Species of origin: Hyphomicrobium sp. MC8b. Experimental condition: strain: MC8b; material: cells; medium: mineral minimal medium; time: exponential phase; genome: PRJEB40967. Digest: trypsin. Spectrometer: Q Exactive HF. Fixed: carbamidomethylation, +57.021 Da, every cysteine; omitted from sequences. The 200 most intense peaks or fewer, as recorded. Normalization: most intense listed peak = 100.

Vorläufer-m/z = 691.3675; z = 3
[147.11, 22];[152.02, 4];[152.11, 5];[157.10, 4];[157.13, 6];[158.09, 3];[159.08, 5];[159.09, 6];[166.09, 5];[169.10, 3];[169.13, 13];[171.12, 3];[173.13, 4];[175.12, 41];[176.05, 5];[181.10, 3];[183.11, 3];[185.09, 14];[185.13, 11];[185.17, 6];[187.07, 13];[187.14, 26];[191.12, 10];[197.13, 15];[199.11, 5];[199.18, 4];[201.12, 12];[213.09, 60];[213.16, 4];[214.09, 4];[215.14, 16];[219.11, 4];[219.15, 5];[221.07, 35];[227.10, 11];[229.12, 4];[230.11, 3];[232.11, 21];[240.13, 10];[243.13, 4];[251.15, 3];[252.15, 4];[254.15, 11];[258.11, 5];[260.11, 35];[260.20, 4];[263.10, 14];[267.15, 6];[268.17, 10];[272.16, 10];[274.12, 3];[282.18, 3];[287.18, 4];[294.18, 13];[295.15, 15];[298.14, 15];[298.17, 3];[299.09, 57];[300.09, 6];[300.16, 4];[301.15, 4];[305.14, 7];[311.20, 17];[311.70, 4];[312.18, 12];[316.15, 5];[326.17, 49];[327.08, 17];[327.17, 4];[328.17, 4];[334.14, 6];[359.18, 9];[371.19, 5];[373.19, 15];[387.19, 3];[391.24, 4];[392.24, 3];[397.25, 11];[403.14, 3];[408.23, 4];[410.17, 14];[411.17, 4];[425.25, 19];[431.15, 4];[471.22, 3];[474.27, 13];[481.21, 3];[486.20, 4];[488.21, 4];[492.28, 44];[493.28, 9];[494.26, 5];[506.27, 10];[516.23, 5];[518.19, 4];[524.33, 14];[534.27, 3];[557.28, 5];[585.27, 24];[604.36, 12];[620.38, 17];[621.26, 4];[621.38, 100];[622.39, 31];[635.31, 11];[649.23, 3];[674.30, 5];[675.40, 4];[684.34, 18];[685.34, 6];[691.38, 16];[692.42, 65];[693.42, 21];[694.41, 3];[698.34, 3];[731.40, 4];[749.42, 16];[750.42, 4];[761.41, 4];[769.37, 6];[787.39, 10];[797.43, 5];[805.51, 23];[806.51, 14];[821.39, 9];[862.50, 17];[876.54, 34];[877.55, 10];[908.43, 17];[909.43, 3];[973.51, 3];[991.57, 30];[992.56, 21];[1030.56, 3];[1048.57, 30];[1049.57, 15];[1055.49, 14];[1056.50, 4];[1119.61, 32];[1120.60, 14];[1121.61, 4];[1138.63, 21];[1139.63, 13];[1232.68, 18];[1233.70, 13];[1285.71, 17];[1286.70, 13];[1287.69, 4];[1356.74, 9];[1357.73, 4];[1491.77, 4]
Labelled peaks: 175.12 y1+ +R, 312.18 y2+ +H, 524.33 y4+ +VI, 621.38 y5+ +P, 311.20 y5++, 805.51 y7+ +IA, 876.54 y8+ +A, 991.57 y9+ +D, 1138.63 y10+ +F, 1285.71 y11+ +F, 1356.74 y12+ +A, 215.14 b2+ +LT, 272.16 b3+ +G, 516.23 b5+ +ED, 787.39 b8+ +SLA, 158.09 y1-NH3+, 295.15 y2-NH3+, 408.23 y3-NH3+, 604.36 y5-NH3+, 675.40 y6-NH3+, 197.13 b2-H2O+, 254.15 b3-H2O+, 698.34 b7-H2O+, 769.37 b8-H2O+, 187.14 a2+, 268.17 internal-APV, 282.18 internal-IAP, 298.14 internal-DSL-H2O, 300.16 internal-DAI, 316.15 internal-DSL, 334.14 internal-FDA, 371.19 internal-DAIA, 387.19 internal-DSLA, 403.14 internal-TGED, 410.17 internal-FFD, 481.21 internal-AFFD, 311.70 y5++ M+1, 622.39 y5+ M+1, 806.51 y7+ M+1, 877.55 y8+ M+1, 992.56 y9+ M+1, 1139.63 y10+ M+1, 1357.73 y12+ M+1
Call: LTGEDSLAFFDAIAPVIHR (confidence 99%)
Elemental formula: C95H146N24O28
Precursor mass error: +3.3 ppm
Bond coverage: 13 of 18
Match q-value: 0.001
Neutral mass: 2071.081 Da
Order taken from the database: L1-T2, E4-D5, S6-L7, I13-A14, V16-I17